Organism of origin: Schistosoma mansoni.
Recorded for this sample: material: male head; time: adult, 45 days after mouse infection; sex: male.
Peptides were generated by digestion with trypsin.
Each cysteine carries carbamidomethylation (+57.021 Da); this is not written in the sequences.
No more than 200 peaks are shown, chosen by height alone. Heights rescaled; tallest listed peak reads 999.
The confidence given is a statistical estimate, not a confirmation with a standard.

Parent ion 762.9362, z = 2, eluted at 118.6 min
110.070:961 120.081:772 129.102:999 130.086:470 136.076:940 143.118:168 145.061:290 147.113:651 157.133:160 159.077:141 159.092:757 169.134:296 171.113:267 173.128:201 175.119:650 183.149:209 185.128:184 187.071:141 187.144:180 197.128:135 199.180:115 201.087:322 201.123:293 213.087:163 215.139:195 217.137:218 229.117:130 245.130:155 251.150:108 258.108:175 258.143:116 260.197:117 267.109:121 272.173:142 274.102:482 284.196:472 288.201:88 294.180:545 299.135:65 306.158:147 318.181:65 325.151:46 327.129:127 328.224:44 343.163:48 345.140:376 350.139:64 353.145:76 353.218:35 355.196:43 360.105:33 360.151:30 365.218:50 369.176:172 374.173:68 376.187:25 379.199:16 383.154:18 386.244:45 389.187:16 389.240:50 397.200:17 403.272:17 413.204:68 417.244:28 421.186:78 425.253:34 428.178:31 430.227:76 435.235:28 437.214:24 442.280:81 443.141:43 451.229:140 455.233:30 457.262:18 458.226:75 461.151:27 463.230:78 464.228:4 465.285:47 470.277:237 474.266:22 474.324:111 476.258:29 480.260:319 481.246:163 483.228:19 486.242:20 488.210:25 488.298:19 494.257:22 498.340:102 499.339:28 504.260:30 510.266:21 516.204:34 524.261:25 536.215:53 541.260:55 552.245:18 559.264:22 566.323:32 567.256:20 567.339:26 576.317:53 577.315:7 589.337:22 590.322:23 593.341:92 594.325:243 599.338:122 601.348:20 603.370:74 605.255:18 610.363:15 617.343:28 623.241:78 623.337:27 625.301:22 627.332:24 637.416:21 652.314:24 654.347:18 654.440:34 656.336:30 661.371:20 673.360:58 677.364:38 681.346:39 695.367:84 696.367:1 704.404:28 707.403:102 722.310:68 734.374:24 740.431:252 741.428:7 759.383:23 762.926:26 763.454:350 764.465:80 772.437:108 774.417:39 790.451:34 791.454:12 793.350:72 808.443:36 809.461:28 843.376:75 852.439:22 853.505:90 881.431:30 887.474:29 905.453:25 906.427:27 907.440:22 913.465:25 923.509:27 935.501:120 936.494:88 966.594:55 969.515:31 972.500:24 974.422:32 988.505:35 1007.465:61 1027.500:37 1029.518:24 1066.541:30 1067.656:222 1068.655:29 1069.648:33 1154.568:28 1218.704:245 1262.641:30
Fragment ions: y1 at 147.113, y2 at 260.197, y4 at 474.324, y5 at 603.370, y6 at 740.431, y7 at 853.505, y8 at 966.594, y9 at 1067.656, b2 at 145.061, b3 at 274.102, b4 at 345.140, b5 at 458.226, b6 at 559.264, y1-H2O at 129.102, y1-NH3 at 130.086, b4-H2O at 327.129, b6-H2O at 541.260, b7-H2O at 654.347, a5 at 430.227, internal GEA at 258.108, internal ITL at 328.224, internal ETLL at 457.262, Imm-H at 110.070, y6 M+1 at 741.428, y9 M+1 at 1068.655
Best candidate: SGEAITLIHETLLK
Certainty: 99%
Elemental formula: C68H117N17O22 | Calculated monoisotopic mass: 1523.8559 Da | Precursor error: +1.3 ppm | Intensity explained: 28% | Bonds covered: 11 of 13 | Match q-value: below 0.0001 | Residues the ladder does not order: S1-G2, T11-L12
Looks chimeric with: ETGTYADYMEAFK, charge 2, m/z 763.33; its peaks: y2 at 294.180, y3 at 365.218, y4 at 494.257, y5 at 625.301, y8 at 974.422